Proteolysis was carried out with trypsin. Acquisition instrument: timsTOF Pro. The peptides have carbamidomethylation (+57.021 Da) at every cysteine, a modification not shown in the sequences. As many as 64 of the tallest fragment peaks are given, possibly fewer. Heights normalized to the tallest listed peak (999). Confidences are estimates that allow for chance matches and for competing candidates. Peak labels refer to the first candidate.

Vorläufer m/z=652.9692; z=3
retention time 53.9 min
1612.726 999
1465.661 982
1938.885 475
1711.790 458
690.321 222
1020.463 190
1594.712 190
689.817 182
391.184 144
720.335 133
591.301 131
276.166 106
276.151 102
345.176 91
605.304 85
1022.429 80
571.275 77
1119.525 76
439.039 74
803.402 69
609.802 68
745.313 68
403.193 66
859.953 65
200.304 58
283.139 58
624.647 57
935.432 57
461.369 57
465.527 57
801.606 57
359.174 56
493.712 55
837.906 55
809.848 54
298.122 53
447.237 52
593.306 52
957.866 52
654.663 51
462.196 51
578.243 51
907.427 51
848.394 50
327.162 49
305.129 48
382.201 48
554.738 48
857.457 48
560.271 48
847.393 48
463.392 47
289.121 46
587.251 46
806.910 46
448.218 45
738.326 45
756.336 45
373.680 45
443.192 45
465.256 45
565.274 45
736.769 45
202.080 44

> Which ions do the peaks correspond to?
  276.151 y2
  391.184 y3
  591.301 y5
  720.335 y6
  1020.463 y8
  1119.525 y9
  560.271 y9(2+)
  609.802 y10(2+)
  689.817 y11(2+)
  1465.661 y12
  1612.726 y13
  1711.790 y14
  935.432 y16(2+)
  345.176 b4
  1594.712 y13-H2O
  847.393 y14-H2O(2+)
  327.162 b4-H2O
  359.174 internal CVV
  690.321 y11(2+) isotope

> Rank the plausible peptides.
SGTVFSCVVYHESIDEK
Match confidence: very strong
Not ruled out: none